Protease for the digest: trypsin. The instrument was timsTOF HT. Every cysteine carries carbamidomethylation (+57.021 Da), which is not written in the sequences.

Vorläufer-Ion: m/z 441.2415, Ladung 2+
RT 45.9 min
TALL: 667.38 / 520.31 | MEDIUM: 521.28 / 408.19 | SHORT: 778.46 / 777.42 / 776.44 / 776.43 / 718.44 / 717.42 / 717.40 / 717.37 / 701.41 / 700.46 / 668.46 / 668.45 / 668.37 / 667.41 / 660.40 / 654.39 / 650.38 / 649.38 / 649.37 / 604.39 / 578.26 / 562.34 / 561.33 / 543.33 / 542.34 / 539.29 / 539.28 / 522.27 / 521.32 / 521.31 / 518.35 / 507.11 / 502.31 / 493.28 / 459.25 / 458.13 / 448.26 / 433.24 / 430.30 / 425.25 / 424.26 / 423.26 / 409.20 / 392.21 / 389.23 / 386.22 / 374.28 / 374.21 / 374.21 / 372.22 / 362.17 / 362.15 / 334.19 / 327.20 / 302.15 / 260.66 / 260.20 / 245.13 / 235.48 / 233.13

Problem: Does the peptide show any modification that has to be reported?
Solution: No, nothing to report.

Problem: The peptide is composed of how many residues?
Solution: A total of 7 residues.

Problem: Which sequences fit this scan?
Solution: DVFPYLK (good)

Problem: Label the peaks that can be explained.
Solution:
ion	m/z
y5	667.38
y4	520.31
internal FPYL	521.28
internal FPY	408.19
y3	423.26
y5 2+	334.19
y2	260.20
internal PYL	374.21
b6-H2O	717.37
b3	362.17
internal FP	245.13

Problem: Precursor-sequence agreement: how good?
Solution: The error is -1.1 ppm relative to the theoretical m/z of 441.2420.

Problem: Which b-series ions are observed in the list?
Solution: b3.